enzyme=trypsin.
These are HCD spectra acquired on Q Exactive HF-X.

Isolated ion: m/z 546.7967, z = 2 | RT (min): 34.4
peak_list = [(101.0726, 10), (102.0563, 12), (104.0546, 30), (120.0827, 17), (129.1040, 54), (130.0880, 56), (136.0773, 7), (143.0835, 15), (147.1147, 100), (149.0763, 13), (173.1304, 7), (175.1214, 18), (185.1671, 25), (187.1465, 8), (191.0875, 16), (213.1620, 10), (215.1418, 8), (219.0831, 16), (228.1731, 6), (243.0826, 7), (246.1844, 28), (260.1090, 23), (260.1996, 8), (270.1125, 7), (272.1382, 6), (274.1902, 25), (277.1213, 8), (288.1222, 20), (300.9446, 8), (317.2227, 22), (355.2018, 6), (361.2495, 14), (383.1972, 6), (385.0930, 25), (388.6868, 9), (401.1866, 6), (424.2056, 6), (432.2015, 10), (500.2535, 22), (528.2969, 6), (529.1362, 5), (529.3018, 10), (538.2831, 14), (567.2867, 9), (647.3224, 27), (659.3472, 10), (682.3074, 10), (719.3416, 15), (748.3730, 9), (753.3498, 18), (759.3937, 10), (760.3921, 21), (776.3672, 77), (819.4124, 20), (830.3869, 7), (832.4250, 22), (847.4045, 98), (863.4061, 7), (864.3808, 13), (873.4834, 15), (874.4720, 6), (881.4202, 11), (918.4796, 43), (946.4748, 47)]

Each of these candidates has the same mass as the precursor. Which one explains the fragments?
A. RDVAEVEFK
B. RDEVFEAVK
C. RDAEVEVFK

RDEVFEAVK (B).

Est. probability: 0.99
Assigned peaks: y1+ 147.11, y2+ 246.18, y3+ 317.22, b2+ 272.14, b3+ 401.19, b4+ 500.25, b5+ 647.32, b6+ 776.37, b6++ 388.69, b7+ 847.40, b7++ 424.21, b8+ 946.47, y1-H2O+ 129.10, y1-NH3+ 130.09, y2-H2O+ 228.17, a6+ 748.37, a7+ 819.41, a8+ 918.48, prec-NH3++ 538.28, internal FE 277.12, E immonium 102.06, F immonium 120.08